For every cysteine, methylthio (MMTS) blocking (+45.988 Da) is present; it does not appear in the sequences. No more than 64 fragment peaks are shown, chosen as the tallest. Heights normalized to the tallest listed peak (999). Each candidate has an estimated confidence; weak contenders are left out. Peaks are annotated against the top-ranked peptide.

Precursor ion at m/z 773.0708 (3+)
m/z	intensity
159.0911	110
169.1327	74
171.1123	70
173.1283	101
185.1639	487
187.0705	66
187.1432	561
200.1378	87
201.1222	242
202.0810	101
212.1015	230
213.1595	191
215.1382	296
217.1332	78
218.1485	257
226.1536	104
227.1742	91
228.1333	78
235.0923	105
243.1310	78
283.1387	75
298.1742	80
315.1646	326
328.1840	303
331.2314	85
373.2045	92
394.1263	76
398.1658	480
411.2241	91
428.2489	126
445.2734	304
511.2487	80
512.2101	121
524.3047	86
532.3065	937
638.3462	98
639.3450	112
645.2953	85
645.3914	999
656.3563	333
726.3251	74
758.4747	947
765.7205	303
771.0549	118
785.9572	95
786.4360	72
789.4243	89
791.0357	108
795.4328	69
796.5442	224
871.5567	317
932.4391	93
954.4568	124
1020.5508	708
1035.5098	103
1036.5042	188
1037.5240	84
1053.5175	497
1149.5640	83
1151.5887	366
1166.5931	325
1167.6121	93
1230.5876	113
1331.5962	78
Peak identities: {"185.16": "a2", "187.07": "int. AD", "187.14": "int. LT-28", "200.14": "y2-18", "201.12": "y2-17", "202.08": "int. SN", "212.10": "int. NP", "213.16": "b2", "215.14": "int. LT", "218.15": "y2", "227.17": "int. IL", "228.13": "int. NL", "283.14": "int. PNA", "315.16": "int. LSN", "328.18": "b3", "331.23": "y3", "394.13": "int. IMC", "398.17": "int. PNAD", "428.25": "y4-17", "445.27": "y4", "511.25": "int. PNADI", "524.30": "b5-18", "532.31": "y5", "638.35": "b6-18", "645.39": "y6", "656.36": "b6", "758.47": "y7", "871.56": "y8", "1020.55": "y9", "1035.51": "b10-18", "1053.52": "b10", "1149.56": "b11-17", "1151.59": "y10", "1166.59": "b11"}
Candidates, best first:
1. IVDLTNPNADIMCILLSNLAK [99%]
Modified residues: only the fixed ones; Theoretical neutral mass: 2316.1891 Da; Mass error: +0.6 ppm; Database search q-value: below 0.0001; Protein: Protein HGH1 (HGH1, P48362); Location: 100-120

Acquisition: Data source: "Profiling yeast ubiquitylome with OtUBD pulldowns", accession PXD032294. The sample was obtained from Saccharomyces cerevisiae. Recorded for this sample: material: whole cell lysate, affinity pulldown eluate; medium: YPD; time: mid-exponential phase. Protein digestion was performed with trypsin. These spectra were measured on Q Exactive.